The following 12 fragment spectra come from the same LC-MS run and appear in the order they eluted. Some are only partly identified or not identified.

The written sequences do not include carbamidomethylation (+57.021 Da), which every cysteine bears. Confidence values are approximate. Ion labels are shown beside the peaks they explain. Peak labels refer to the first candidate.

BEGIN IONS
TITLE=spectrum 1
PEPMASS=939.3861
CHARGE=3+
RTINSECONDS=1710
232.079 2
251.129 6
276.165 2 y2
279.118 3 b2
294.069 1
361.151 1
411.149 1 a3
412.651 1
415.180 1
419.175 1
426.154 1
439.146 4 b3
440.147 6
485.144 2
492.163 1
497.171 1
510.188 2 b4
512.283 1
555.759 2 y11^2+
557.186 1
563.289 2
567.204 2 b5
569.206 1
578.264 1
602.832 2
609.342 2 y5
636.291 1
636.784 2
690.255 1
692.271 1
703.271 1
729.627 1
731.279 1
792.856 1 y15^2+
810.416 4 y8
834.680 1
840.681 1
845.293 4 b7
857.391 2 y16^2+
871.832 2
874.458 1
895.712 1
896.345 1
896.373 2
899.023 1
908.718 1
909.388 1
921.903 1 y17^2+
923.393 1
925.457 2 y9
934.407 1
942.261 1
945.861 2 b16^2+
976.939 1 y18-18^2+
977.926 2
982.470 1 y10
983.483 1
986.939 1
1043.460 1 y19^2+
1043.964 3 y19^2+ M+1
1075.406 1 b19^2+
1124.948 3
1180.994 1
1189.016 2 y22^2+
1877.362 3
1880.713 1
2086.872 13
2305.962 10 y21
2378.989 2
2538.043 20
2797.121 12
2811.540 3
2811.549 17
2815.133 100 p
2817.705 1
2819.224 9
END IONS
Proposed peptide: MFCAGYDQEEKDACQGDSGGPHVTR picked at isotope +1
Match probability: 0.99
PTMs: only the fixed ones
Bond coverage: 16 of 24
Neutral mass: 2815.136 Da (M+1 peak)

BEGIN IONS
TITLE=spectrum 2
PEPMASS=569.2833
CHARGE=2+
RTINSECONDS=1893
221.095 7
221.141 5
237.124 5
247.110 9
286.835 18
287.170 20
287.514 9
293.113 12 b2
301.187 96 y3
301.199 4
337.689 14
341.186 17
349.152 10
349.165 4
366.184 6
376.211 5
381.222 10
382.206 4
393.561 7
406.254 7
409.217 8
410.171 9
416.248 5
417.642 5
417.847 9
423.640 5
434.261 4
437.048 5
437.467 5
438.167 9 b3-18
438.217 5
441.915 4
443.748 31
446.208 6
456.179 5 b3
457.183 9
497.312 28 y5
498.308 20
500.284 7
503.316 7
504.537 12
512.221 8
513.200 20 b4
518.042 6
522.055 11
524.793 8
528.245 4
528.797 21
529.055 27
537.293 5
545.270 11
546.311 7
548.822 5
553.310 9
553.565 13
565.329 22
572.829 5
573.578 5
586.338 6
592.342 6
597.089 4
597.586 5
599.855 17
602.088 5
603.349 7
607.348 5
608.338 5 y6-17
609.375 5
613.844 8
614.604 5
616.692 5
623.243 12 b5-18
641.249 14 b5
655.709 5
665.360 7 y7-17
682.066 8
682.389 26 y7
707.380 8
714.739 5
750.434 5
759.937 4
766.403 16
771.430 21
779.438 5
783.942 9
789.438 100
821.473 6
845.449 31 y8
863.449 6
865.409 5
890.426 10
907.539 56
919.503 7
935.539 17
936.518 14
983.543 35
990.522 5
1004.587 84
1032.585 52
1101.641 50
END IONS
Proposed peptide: [+27.9949]-YTYGQPVPGK
Match probability: 0.85
PTMs: formylation on the N-terminus
Bond coverage: 5 of 9
Neutral mass: 1136.552 Da

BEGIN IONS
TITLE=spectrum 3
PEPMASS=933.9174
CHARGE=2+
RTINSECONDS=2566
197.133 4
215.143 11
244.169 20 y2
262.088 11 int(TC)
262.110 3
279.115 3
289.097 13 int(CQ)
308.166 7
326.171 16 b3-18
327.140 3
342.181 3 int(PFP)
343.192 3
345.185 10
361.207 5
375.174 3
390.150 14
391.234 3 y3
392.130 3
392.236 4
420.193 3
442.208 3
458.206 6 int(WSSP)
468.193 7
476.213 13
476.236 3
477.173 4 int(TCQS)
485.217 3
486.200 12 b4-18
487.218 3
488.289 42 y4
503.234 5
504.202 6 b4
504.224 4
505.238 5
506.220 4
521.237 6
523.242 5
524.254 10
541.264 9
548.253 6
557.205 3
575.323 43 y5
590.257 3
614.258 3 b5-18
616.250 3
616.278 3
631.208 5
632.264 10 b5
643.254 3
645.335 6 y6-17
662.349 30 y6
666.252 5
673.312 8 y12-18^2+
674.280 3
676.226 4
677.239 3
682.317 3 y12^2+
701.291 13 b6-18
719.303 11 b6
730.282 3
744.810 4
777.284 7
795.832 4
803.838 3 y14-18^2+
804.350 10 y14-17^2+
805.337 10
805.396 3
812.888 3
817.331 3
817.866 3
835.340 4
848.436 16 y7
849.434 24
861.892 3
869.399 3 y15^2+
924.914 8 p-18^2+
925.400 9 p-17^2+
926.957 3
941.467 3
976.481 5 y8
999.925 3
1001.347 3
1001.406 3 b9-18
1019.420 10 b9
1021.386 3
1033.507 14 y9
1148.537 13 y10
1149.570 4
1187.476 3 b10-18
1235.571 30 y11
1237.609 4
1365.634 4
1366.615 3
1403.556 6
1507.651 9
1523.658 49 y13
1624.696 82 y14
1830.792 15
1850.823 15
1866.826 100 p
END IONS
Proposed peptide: EITCQSN[+0.9840]GQWSSPFPK
Match probability: 0.99
PTMs: deamidation on N7
Bond coverage: 14 of 15
Neutral mass: 1865.820 Da

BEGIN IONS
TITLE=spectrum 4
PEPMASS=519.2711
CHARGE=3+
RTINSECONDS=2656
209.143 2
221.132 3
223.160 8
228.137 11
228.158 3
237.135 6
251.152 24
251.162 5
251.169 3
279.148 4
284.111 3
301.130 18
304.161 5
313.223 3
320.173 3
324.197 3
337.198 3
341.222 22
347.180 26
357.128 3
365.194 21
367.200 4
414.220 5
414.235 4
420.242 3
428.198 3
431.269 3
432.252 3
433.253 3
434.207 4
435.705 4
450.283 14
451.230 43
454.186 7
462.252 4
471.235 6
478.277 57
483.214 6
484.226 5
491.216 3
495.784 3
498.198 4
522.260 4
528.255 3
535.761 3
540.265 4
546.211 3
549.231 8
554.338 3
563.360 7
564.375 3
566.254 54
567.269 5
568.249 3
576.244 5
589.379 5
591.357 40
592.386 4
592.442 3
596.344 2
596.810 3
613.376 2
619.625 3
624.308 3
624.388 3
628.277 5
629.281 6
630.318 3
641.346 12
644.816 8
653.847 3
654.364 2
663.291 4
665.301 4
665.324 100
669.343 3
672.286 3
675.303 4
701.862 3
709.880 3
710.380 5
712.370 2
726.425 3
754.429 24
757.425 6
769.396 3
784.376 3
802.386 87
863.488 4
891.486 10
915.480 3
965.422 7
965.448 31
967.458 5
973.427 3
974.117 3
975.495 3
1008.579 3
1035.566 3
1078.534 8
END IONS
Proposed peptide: not identified
Neutral mass: 1554.791 Da

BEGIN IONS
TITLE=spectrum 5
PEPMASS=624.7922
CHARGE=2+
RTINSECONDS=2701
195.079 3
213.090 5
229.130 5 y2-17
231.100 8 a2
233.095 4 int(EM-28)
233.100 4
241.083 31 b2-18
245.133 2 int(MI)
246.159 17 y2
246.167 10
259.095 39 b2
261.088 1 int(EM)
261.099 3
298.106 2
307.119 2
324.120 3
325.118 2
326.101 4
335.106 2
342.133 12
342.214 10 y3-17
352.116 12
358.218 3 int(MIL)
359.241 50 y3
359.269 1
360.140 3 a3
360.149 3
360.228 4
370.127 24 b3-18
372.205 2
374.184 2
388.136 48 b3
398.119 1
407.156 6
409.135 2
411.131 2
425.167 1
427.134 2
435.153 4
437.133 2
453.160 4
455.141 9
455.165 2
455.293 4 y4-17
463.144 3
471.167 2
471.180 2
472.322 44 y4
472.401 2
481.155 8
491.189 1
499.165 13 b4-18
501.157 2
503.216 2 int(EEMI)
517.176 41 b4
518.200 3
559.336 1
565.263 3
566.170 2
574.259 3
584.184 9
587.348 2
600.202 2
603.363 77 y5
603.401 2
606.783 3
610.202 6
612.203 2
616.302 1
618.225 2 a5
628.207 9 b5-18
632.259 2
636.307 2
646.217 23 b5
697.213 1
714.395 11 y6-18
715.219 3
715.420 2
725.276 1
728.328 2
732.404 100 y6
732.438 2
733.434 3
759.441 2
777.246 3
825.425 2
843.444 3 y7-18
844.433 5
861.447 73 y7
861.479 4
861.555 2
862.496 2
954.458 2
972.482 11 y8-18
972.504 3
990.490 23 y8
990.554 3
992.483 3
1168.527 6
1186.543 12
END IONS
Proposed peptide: [+27.9949]-TEEEEMILAR
Match probability: 0.90
PTMs: formylation on the N-terminus
Bond coverage: 7 of 9
Neutral mass: 1247.570 Da

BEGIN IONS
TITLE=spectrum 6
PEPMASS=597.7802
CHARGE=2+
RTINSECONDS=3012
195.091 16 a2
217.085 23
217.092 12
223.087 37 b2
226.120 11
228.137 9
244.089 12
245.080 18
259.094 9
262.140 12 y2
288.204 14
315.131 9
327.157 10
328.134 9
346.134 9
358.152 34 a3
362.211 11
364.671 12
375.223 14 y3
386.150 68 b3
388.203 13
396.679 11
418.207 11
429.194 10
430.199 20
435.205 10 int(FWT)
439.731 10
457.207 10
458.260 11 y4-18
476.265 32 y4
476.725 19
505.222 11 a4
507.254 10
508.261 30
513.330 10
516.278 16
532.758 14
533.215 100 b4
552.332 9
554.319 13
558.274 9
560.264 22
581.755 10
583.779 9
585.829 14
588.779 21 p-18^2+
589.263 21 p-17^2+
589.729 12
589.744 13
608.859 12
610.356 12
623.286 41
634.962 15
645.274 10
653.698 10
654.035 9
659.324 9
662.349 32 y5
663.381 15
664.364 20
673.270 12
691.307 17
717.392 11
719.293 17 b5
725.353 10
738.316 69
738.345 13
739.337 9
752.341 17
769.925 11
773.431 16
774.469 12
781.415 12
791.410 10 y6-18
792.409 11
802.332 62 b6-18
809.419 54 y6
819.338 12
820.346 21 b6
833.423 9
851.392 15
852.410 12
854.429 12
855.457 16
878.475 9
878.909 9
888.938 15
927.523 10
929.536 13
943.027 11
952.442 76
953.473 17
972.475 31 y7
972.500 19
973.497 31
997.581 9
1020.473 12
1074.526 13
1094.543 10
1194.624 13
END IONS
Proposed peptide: [+27.9949]-GHYFWTLDK
Match probability: 0.90
PTMs: formylation on the N-terminus
Bond coverage: 6 of 8
Neutral mass: 1193.546 Da

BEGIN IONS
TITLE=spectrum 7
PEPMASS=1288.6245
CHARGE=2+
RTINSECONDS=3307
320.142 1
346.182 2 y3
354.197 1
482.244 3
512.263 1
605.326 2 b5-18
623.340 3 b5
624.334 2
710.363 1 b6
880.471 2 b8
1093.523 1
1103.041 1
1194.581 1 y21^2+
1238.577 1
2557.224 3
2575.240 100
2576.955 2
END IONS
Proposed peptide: VSWHLSGLGSETDIHGLYFEGNR picked at isotope +2
Match probability: 0.55
Neutral mass: 2575.234 Da (M+2 peak)

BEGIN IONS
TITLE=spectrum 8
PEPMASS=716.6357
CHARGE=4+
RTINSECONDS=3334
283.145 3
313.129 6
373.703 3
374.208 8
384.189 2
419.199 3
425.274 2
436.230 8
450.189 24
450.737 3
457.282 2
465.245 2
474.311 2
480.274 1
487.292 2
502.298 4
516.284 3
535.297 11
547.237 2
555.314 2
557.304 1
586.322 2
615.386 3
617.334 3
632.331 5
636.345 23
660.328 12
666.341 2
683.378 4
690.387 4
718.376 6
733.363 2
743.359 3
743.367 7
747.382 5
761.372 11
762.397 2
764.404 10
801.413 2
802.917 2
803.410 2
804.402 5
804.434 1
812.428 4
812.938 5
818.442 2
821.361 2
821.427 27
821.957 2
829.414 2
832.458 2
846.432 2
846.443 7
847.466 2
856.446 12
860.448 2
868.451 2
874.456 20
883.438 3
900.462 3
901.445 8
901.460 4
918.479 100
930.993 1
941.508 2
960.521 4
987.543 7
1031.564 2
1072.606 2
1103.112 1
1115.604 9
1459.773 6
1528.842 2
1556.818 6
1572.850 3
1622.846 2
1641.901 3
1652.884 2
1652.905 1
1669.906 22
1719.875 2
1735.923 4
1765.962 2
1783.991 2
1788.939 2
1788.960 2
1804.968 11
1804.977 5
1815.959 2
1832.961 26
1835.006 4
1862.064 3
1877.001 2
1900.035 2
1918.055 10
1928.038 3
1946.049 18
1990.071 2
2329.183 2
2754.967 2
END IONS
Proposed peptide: not identified
Neutral mass: 2862.514 Da

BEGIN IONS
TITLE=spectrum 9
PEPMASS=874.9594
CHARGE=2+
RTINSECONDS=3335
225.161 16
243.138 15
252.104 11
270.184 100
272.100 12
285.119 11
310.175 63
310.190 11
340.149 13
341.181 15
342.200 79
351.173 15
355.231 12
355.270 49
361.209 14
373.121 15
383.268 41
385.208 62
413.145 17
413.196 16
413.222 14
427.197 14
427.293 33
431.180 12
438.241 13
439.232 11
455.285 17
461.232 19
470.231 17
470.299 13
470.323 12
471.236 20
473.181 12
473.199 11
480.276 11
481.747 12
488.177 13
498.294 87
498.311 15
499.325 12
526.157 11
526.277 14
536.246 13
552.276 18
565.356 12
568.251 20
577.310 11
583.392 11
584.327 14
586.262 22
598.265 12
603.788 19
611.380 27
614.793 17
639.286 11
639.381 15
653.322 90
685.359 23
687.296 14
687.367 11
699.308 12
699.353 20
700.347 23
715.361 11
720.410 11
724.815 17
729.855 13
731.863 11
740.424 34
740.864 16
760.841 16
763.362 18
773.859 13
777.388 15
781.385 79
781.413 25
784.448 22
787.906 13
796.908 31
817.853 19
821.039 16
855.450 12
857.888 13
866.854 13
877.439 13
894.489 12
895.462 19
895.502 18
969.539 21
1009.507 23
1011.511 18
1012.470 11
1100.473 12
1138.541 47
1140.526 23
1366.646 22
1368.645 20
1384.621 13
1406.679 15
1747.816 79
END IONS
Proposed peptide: no peptide assigned
Neutral mass: 1747.904 Da

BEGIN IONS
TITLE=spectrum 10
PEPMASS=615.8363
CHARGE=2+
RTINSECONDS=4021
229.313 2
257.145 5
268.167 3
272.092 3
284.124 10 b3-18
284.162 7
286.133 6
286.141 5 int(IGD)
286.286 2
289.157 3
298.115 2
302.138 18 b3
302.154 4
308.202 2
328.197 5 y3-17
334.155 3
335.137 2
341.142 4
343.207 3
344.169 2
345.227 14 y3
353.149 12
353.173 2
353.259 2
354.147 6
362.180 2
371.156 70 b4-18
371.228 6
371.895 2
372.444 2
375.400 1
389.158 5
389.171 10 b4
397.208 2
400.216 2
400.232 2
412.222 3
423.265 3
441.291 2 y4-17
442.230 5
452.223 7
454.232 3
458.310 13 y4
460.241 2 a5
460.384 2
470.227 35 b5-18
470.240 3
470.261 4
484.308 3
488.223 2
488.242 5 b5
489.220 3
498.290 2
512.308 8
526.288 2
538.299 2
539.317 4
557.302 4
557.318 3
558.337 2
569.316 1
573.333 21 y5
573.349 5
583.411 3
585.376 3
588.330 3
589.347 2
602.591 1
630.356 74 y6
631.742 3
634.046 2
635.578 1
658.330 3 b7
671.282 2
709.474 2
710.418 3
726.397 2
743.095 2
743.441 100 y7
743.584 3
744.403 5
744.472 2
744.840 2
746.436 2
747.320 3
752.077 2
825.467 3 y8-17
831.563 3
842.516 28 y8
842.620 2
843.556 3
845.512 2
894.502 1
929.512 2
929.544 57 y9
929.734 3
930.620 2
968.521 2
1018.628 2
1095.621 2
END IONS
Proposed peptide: [+27.9949]-SSVSVIGDILGR
Match probability: 0.45
Other contenders: [+27.9949]-SSVSVLGDILGR - 0.45
Neutral mass: 1229.658 Da

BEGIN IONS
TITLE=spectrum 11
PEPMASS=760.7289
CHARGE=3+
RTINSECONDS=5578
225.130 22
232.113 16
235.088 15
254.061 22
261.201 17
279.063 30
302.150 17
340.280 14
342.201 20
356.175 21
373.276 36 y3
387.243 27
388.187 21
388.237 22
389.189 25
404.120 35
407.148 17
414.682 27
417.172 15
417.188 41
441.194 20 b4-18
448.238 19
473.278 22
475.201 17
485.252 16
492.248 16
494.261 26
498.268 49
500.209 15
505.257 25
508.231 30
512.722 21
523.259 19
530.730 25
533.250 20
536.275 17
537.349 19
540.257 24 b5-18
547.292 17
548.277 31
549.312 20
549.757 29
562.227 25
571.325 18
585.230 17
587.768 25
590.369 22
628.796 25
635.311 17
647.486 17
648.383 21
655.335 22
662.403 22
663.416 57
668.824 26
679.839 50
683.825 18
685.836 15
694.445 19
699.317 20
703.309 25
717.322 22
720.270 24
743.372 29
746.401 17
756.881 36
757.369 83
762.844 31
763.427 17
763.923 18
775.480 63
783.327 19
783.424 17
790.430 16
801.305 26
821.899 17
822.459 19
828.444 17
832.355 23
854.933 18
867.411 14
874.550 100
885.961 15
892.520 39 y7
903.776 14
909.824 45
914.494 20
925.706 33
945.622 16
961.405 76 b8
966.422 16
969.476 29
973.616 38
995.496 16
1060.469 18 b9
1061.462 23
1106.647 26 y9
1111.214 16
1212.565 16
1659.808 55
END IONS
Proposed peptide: ELESVCQDVLTLLDQYLIK picked at isotope +1
Match probability: 0.40
Neutral mass: 2279.165 Da (M+1 peak)

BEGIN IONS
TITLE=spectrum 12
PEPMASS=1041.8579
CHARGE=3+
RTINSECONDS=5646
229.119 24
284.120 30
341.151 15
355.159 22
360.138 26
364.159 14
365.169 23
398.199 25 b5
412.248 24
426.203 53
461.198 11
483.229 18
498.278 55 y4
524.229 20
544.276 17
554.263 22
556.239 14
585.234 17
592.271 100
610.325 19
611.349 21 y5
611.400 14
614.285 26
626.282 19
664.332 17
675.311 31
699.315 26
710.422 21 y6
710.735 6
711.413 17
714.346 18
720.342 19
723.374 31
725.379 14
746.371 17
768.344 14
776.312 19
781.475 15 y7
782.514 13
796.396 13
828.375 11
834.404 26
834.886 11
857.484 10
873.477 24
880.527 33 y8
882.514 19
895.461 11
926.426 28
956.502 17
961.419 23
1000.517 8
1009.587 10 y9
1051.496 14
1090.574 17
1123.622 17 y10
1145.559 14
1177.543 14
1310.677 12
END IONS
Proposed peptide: TGPAATTLNDVMQAESIIADNEVAVIGFFK picked at isotope +1
Match probability: 0.35
Other contenders: TGPAATTLNDVMQAESIIADN[+0.9840]EVAVIGFFK - 0.25; TGPAATTLN[+0.9840]DVMQAESIIADNEVAVIGFFK - 0.20; TGPAATTLNDVMQ[+0.9840]AESIIADNEVAVIGFFK - 0.05
Neutral mass: 3122.552 Da (M+1 peak)

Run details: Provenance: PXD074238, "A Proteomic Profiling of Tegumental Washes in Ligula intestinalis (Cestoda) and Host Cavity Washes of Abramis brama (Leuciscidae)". The study characterises the host–parasite interface between Ligula intestinalis plerocercoids and their fish host, the common bream. Proteomes of tegumental washes from the parasite surface and of body cavity washes from infected and uninfected bream were compared, with each sample run in duplicate. Proteolysis: trypsin. Measured on timsTOF Pro.